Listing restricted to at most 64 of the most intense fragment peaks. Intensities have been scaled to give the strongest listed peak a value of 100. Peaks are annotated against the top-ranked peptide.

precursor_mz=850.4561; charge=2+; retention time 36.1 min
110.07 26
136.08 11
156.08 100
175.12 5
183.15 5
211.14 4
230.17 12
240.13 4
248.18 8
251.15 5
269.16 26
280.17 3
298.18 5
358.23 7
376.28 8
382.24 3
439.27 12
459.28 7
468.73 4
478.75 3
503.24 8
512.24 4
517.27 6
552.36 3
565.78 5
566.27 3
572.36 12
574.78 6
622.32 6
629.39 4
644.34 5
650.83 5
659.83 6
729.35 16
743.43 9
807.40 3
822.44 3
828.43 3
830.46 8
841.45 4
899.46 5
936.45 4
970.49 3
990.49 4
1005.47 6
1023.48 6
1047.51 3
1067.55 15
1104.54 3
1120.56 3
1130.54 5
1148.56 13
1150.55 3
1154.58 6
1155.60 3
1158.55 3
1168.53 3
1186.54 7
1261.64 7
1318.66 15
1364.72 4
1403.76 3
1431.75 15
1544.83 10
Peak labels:
y1+ +H	156.08
y2+ +I	269.16
y3+ +L	382.24
y4+ +G	439.27
b1+ +[TMT6plex]-Q	358.23
b2+ +T	459.28
b3+ +I	572.36
b4+ +G	629.39
b5+ +N	743.43
b6+ +S	830.46
b7+ +C[Carbamidomethyl]	990.49
b8+ +G	1047.51
b9+ +T	1148.56
b10+ +I	1261.64
b11+ +G	1318.66
b12+ +L	1431.75
b13+ +I	1544.83
y2-H2O+	251.15
b9-H2O+	1130.54
a9+	1120.56
a12+	1403.76
precursor-H2O++	841.45
imm(H)	110.07
whole tag	230.17
Best candidate: [TMT6plex]-QTIGNSC[Carbamidomethyl]GTIGLIH (99%)
Calculated monoisotopic mass: 1698.8926 Da
Error: +3.0 ppm
Explained intensity: 60%
Cleavages seen: 13 of 13
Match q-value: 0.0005
Measured neutral mass: 1698.898 Da
Residues whose order the peaks leave open: none

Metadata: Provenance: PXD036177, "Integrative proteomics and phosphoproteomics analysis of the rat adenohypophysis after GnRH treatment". Origin (species): Rattus norvegicus. Sample details: material: adenohypophysis; multiplexed conditions: negative control and GnRH (gonadorelin) treated. The peptides result from digestion with trypsin. Instrument = Q Exactive HF; fragmentation = HCD.